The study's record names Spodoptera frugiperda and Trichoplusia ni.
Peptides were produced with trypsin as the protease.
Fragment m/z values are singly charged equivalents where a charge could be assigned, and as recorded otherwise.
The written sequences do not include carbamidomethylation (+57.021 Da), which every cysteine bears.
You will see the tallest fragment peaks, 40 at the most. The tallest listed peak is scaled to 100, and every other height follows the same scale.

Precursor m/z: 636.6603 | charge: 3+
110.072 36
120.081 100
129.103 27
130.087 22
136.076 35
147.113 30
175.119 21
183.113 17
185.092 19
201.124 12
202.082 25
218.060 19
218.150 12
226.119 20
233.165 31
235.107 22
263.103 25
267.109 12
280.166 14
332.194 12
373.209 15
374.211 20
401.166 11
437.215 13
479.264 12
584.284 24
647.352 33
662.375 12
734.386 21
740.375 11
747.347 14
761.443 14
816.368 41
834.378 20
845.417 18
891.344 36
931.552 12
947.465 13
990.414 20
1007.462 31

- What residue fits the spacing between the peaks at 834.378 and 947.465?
  For a gap of 113.087, the match is leucine or isoleucine (L/I), with residue mass 113.084.

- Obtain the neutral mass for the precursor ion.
  Mass (neutral) 1906.959 Da, computed as (m/z − 1.00728) × 3.

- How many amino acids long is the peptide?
  16 residues in total.

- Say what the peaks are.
  147.11 -> y1 | 647.35 -> y5 | 734.39 -> y6 | 267.11 -> b2 | 437.22 -> b4 | 584.28 -> b5 | 747.35 -> b6 | 834.38 -> b7 | 947.47 -> b8 | 129.10 -> y1-H2O | 130.09 -> y1-NH3 | 845.42 -> y7-NH3 | 816.37 -> b7-H2O | 183.11 -> int(SL-H2O) | 185.09 -> int(SP) | 201.12 -> int(SL) | 226.12 -> int(PQ) | 110.07 -> imm. H | 120.08 -> imm. F | 136.08 -> imm. Y

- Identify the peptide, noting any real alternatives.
  HEGLFYSLVQSPQQFK [confident]

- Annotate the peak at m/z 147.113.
  For m/z 147.113, the assignment is y1: the last residue (K), charge 1+.

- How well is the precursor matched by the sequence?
  Referenced to the computed m/z of 636.6599, the error is +0.7 ppm.

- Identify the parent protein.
  Aspartate--tRNA ligase, mitochondrial (LOC118261871, A0A9R0EDS7, Spodoptera frugiperda), residues 258 to 273 (shared; other genes: 1).